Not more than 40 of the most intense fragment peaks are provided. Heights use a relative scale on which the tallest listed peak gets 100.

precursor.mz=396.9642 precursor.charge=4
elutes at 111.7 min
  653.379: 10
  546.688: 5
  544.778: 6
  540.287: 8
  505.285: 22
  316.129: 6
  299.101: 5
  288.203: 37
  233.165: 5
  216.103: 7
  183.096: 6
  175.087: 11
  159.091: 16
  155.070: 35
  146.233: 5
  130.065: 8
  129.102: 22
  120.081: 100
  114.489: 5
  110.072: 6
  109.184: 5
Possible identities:
- LFWEPMKIHDIR, probability 0.90
Modifications: none
Calculated monoisotopic mass: 1583.8283 Da
Precursor mass error: -0.4 ppm
Cleavages seen: 4 of 11
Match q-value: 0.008
Protein: Glutathione peroxidase 3 (Gpx3, P46412)
Organism: Mus musculus
Neutral mass: 1583.828 Da
Order taken from the database: L1-E4, P5-K7, H9-D10, I11-R12
Labelled peaks:
ion	m/z
F immonium	120.081
y2	288.203
y8²⁺	505.285
W immonium	159.091
y5	653.379
y4	540.287
int WE	316.129
H immonium	110.072
a2	233.165

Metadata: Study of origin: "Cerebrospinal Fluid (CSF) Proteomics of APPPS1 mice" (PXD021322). The sample originates from Mus musculus. Sample conditions: material: cerebrospinal fluid; time: adult. Cleaved with trypsin. How were the spectra acquired? On Q Exactive, using HCD.